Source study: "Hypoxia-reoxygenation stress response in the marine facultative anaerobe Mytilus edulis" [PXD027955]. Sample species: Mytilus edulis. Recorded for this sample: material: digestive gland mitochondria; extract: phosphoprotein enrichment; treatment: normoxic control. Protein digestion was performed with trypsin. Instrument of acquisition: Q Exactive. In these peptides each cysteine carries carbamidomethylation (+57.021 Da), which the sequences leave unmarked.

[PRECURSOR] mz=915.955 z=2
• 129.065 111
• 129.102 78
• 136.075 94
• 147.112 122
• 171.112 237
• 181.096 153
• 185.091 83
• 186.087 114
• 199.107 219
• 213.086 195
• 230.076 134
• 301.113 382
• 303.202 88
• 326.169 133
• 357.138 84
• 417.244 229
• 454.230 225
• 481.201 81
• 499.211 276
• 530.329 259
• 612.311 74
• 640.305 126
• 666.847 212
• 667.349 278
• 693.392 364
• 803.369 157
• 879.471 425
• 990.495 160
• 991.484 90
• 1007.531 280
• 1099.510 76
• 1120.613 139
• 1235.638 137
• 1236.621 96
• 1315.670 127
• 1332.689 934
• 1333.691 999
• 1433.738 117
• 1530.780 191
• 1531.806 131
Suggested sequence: AGGDPTPDIQWYINGVK, 99%
Formula: C83H123N21O26; Monoisotopic mass: 1829.8948 Da; Intensity explained: 93%; Bond coverage: 14 of 16; From protein: NRCAM (MEDL_4160, A0A8S3Q1P9); Protein positions: 356-372; Protein's organism: Mytilus edulis; Neutral mass: 1829.895 Da
Annotated peaks: 147.112: y1+, 303.202: y3+, 417.244: y4+, 530.329: y5+, 693.392: y6+, 879.471: y7+, 1007.531: y8+, 1120.613: y9+, 1235.638: y10+, 1332.689: y11+, 666.847: y11++, 1433.738: y12+, 1530.780: y13+, 129.065: b2+, 186.087: b3+, 301.113: b4+, 499.211: b6+, 129.102: y1-H2O+, 990.495: y8-NH3+, 1315.670: y11-NH3+, 481.201: b6-H2O+, 171.112: int PT-CO, 181.096: int PT-H2O, 185.091: int DP-CO, 199.107: int PT, 213.086: int DP, 230.076: int GGD, 326.169: int PDI, 454.230: int PDIQ, 640.305: int PDIQW, 803.369: int PDIQWY, 136.075: immonium Y, 667.349: y11++ M+1, 1333.691: y11+ M+1